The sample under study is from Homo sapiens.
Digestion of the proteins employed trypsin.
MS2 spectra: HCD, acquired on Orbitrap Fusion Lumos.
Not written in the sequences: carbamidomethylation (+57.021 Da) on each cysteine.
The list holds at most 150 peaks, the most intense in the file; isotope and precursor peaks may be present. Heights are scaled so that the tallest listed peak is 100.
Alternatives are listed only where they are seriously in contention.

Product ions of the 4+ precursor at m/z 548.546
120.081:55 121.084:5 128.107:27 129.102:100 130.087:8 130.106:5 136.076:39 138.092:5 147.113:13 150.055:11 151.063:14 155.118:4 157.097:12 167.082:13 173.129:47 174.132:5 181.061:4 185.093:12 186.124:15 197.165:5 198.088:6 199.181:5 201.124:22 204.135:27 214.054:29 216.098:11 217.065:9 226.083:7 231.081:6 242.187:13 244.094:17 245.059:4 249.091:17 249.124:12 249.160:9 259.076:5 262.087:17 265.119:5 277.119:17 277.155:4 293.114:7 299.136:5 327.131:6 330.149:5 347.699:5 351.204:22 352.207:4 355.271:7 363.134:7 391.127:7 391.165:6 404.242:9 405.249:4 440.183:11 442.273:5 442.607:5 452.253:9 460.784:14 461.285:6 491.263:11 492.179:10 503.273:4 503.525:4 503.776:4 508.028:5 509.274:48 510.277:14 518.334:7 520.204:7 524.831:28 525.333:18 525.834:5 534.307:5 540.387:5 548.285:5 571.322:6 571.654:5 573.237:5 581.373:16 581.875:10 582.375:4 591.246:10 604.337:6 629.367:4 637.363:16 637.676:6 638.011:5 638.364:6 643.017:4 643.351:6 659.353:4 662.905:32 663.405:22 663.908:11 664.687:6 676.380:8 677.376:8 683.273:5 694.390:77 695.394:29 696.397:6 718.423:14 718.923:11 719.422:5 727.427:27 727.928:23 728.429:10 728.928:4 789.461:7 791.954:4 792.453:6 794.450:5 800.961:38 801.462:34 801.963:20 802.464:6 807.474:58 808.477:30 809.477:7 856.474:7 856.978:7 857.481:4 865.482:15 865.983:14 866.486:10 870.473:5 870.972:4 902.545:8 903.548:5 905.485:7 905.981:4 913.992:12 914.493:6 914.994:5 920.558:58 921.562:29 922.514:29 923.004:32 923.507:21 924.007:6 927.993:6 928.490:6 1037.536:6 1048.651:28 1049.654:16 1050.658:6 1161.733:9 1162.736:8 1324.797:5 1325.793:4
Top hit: VTM(ox)NEFEYLKLLGKGTFGK
Confidence: 99%
Mods: oxidation on M3
Calculated mass: 2190.1395 Da
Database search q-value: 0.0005
Source protein: RAC-alpha serine/threonine-protein kinase (AKT1, P31749)
Location: 145-163
Protein's organism: Homo sapiens
Neutral mass: 2190.155 Da
Order taken from the database: V1-T2, M3-N4
Fragment annotation: F immonium 120.081, F immonium 13C 121.084, y1-18 129.102, y1-17 130.087, y1-18 13C 130.106, Y immonium 136.076, y1 147.113, a2 173.129, a2 13C 174.132, y2-18 186.124, b2 201.124, y2 204.135, internal NE-28 216.098, internal NE-18 226.083, internal TM(ox)-18 231.081, internal LK 242.187, internal NE 244.094, internal TM(ox) 249.091, internal TF 249.124, internal YL-28 249.160, internal M(ox)N 262.087, internal EY-28 265.119, internal EF 277.119, internal YL 277.155, internal EY 293.114, b3-18 330.149, y7^2 347.699, y3 351.204, y3 13C 352.207, internal LKL 355.271, internal TM(ox)N 363.134, internal M(ox)NE 391.127, internal NEF 391.165, y8^2 404.242, internal YLK 405.249, internal FEY 440.183, y12^3 442.273, y12^3 13C 442.607, y4 452.253, y9^2 460.784, y9^2 13C 461.285, y5-18 491.263, internal TM(ox)NE 492.179, y5 509.274, y5 13C 510.277, internal YLKL 518.334, internal NEFE 520.204, y10^2 524.831, y10^2 13C 525.333, y10^2 13C2 525.834, y14^3 534.307, b5-18 573.237, y11^2 581.373, y11^2 13C 581.875, y11^2 13C2 582.375, b5 591.246, y6 637.363, y6 13C 638.364, y12^2 662.905, y12^2 13C 663.405, y12^2 13C2 663.908, y7-18 676.380, y7 694.390, y7 13C 695.394, y7 13C2 696.397, y13-18^2 718.423, y13-18^2 13C 718.923, y13-18^2 13C2 719.422, y13^2 727.427, y13^2 13C 727.928, y13^2 13C2 728.429, y13^2 13C3 728.928, y8-18 789.461, y14-18^2 791.954, y14-17^2 792.453, y14^2 800.961, y14^2 13C 801.462, y14^2 13C2 801.963, y14^2 13C3 802.464, y8 807.474, y8 13C 808.477, y8 13C2 809.477, y15-18^2 856.474, y15-18^2 13C 856.978, y15-18^2 13C2 857.481, y15^2 865.482, y15^2 13C 865.983, y15^2 13C2 866.486, y9-18 902.545, y9-18 13C 903.548, y16-17^2 913.992, y16-17^2 13C 914.493, y16-17^2 13C2 914.994, y9 920.558, y9 13C 921.562, y18-18^2 1037.536, y10 1048.651, y10 13C 1049.654, y10 13C2 1050.658, y11 1161.733, y11 13C 1162.736, y12 1324.797, y12 13C 1325.793